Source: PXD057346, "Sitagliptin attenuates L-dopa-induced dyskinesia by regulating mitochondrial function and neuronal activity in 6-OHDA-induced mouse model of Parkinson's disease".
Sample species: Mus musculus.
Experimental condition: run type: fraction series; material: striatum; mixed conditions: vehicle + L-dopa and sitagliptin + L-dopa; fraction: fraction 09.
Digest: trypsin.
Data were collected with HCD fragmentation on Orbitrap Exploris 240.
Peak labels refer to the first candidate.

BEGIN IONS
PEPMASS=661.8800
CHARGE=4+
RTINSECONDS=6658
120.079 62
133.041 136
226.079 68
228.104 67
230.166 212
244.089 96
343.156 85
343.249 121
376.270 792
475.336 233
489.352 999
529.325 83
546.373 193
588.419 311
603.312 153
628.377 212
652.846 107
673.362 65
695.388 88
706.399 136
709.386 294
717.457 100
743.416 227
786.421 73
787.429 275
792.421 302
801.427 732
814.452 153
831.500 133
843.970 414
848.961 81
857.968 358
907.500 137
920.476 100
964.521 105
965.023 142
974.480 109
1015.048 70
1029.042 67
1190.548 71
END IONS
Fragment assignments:
376.270	y1 +K(tmt)
489.352	y2 +L
588.419	y3 +V
717.457	y4 +E
831.500	y5 +N
343.249	b1 +(tmt)-L
628.377	b4 +GLD
920.476	b6 +YE
603.312	b8^2+ +ER
652.846	b9^2+ +V
709.386	b10^2+ +L
801.427	b12^2+ +PS
857.968	b13^2+ +I
907.500	b14^2+ +V
964.521	b15^2+ +N
1029.042	b16^2+ +E
792.421	b12-18^2+
848.961	b13-18^2+
226.079	internal NE-18
244.089	internal NE
343.156	internal VNE
230.166	intact tag
965.023	b15^2+ isotope
Match: (tmt)-LGLDYEERVLPSIVNEVLK(tmt) (0.99)
Mods: a TMT 6/10/11-plex tag on the N-terminus and a TMT 6/10/11-plex tag on K19; Calculated monoisotopic mass: 2643.5253 Da; Explained intensity: 70%; Bond coverage: 13 of 18; Source protein: Prohibitin-2 (Phb2, O35129); Residues: 124-142; Species: Mus musculus; Stretches of unproven order: G2-D4, Y5-E6, E7-R8, P11-S12
Probable co-eluting peptide: (tmt)-LWVDAC(cam)SEM(ox)FGGLDIC(cam)AVK(tmt) [z=4] - y2 475.336, b2 529.325, y3 546.373, y4 706.399, b4 743.416, b5 814.452, b6 974.480, b8 1190.548